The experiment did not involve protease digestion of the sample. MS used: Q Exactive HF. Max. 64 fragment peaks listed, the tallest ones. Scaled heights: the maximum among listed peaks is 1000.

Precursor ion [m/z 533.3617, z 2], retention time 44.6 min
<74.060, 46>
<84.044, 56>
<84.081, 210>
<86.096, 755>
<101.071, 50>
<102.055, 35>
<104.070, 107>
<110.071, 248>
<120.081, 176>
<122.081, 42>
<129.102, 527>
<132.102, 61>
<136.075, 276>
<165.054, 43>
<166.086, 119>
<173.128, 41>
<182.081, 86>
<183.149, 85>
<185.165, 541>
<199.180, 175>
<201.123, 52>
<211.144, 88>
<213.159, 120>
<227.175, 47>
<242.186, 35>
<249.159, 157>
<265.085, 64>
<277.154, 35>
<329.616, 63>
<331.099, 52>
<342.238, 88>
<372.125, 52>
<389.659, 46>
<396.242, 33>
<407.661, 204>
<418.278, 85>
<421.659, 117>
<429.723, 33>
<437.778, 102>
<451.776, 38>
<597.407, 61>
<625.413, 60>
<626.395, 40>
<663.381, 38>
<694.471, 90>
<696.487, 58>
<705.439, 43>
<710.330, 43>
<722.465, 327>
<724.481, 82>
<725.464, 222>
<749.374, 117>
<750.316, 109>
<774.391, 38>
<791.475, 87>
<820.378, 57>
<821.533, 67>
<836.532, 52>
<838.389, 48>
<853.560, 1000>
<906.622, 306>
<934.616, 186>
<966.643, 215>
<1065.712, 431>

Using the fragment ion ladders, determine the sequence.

Given a precursor m/z of 533.3617 and a charge of 2+, the neutral mass equals 1064.709 Da.

The y series is read from the C-terminus and starts from water plus a proton (19.018):
y1 132.102: +113.084 = L/I
y3 342.238: +210.136 = perhaps L/I + P (order unknown)
y5 597.407: +255.169 = perhaps R + V (order unknown)
y6 725.464: +128.057 = Q
y7 853.560: +128.096 = K
y8 966.643: +113.083 = L/I
The gap from the last y ion to the whole peptide (MH+) is 99.07, which corresponds to V

b ions in order from the N-terminus, measured from a proton (1.007):
b2 213.159: +212.152 = perhaps L/I + V (order unknown)
b? 625.413: +412.254 = an unread stretch
b? 724.481: +99.068 = V
b? 821.533: +97.052 = P
b? 934.616: +113.083 = L/I
Subtracting water and the last b ion from MH+: 113.09 = L/I

The complement of y 597.407 lies 156.10 from b 625.413: R

The peptide matched here is VIKQRVPIL; its mass is calculated as 1064.707 Da. Note that the steps do not separate L from I.

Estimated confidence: 0.99
Assigned peaks: 84.04 = imm Q-NH3; 84.08 = imm K-NH3; 86.10 = imm L/I; 101.07 = imm Q; 132.10 = y1; 185.17 = a2; 213.16 = b2; 227.18 = y2-H2O; 342.24 = y3; 597.41 = y5; 625.41 = b5; 696.49 = a6; 724.48 = b6; 725.46 = y6; 821.53 = b7; 836.53 = y7-NH3; 853.56 = y7; 906.62 = a8; 934.62 = b8; 966.64 = y8; 1065.71 = parent